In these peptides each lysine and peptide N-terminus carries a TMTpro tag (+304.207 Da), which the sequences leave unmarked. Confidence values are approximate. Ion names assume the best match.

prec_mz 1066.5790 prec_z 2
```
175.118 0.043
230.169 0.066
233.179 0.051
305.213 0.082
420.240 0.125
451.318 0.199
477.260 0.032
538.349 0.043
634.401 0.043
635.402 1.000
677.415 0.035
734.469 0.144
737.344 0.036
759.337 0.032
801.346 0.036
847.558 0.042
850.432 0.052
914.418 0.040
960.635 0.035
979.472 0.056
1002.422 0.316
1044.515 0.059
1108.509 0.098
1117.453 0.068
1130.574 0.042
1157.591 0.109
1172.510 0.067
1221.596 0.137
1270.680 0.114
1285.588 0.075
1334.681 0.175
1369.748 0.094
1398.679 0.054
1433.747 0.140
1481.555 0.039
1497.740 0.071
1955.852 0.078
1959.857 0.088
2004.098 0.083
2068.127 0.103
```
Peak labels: {"whole tag": 305.21, "b1": 420.24, "y1": 451.32, "y2": 538.35, "y3": 635.40, "y4": 734.47, "b4-64": 737.34, "b4": 801.35, "y5": 847.56, "b5": 914.42, "y6": 960.64, "b6-64": 979.47, "b7-64": 1108.51, "b7": 1172.51, "b8-64": 1221.60, "b8": 1285.59, "b9-64": 1334.68, "b9": 1398.68, "b10-64": 1433.75, "b10": 1497.74}
What it could be:
1. DSM(ox)M(ox)IEELLVPSK | 99%
Modified residues: oxidation on M3 and oxidation on M4 | Monoisotopic mass: 2131.1402 Da | Bond coverage: 9 of 12 | Protein match: Ankyrin-3 (Ank3, G5E8K5) | Neutral mass: 2131.143 Da | Order not shown by the fragments: S2-M4

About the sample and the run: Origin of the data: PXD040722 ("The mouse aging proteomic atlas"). The sample comes from Mus musculus. Sample conditions: strain: C57BL/6J; genotype: wild type; mixed in run: ages 6, 15, 24 and 30 months. The protein sample was treated with trypsin for digestion. Instrument for these spectra: Orbitrap Fusion Lumos.